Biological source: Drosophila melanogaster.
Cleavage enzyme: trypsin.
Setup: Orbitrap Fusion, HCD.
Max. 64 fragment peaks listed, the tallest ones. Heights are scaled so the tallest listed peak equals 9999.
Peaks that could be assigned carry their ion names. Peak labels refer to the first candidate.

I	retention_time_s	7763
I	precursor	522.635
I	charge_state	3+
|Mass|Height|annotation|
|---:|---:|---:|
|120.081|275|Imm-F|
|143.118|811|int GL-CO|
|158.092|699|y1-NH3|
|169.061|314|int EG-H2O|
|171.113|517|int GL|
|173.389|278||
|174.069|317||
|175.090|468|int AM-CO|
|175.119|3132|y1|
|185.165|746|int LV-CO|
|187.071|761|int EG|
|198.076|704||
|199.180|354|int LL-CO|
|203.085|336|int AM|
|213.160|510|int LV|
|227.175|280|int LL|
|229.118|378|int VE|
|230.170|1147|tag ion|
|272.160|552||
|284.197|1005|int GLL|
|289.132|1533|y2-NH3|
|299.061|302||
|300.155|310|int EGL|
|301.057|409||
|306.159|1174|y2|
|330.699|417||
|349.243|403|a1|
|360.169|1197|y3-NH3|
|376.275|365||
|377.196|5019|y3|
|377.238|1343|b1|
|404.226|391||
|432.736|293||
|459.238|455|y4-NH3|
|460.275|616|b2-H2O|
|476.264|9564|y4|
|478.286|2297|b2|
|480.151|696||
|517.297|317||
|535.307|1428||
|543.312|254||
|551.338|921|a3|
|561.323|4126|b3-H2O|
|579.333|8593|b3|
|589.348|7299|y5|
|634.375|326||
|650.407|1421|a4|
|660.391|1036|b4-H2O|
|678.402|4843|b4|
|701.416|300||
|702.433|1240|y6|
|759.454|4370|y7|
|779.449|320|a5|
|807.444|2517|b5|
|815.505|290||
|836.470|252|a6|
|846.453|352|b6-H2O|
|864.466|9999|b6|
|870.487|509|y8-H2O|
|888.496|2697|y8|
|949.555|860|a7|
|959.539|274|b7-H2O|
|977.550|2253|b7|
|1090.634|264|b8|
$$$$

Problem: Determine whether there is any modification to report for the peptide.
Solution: Yes, the following: a TMT 6/10/11-plex tag on the N-terminus.

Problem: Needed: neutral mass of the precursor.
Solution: 1564.883 Da, where the mass equals 3 times (m/z − 1.00728).

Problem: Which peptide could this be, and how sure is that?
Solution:
1) (+229.16)-FTTVEGLLVAMR 0.99

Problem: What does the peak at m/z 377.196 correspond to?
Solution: m/z 377.196 = y3; the last 3 residues (AMR), charge 1+.

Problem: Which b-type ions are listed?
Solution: b1, b2, b3, b4, b5, b6, b7 and b8.

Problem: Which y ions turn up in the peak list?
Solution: y1, y2, y3, y4, y5, y6, y7 and y8.